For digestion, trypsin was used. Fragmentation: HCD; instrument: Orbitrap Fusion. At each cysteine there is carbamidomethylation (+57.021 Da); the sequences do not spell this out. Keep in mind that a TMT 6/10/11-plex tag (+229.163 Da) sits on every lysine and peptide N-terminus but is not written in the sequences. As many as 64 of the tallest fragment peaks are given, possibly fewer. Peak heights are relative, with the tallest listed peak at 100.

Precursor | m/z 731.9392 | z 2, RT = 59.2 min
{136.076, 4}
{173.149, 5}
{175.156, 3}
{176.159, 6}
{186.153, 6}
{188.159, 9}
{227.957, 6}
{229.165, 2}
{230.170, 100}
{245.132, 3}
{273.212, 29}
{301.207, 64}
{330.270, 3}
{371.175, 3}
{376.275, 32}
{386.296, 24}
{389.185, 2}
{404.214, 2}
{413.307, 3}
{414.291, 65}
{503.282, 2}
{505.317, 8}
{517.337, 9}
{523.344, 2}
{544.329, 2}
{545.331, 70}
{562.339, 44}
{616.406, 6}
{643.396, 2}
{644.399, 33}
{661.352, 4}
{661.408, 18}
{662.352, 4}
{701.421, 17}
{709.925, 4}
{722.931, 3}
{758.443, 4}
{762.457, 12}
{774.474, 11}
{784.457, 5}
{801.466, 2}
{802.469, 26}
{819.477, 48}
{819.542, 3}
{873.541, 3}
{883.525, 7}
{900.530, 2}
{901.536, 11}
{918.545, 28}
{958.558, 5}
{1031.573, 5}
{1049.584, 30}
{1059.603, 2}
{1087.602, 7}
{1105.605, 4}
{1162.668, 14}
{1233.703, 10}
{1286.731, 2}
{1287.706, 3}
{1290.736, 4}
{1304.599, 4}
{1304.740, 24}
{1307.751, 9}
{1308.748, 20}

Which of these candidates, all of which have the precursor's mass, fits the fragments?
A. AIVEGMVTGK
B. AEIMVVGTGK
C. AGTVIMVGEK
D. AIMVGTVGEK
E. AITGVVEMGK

The answer is D. Number of matched b and y ions: 6 for A, 4 for B, 10 for C, 18 for D and 6 for E.

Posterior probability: 99%
Fragment ions: 376.275 y1, 505.317 y2, 562.339 y3, 661.408 y4, 762.457 y5, 819.477 y6, 918.545 y7, 1049.584 y8, 1162.668 y9, 301.207 b1, 414.291 b2, 545.331 b3, 644.399 b4, 701.421 b5, 802.469 b6, 901.536 b7, 958.558 b8, 1087.602 b9, 544.329 y3-H2O, 643.396 y4-H2O, 801.466 y6-H2O, 900.530 y7-H2O, 1031.573 y8-H2O, 784.457 b6-H2O, 883.525 b7-H2O, 273.212 a1, 386.296 a2, 517.337 a3, 616.406 a4, 774.474 a6, 873.541 a7, 1059.603 a9, 722.931 precursor-H2O²⁺, 245.132 int. IM, 389.185 int. MVGT, 230.170 tag ion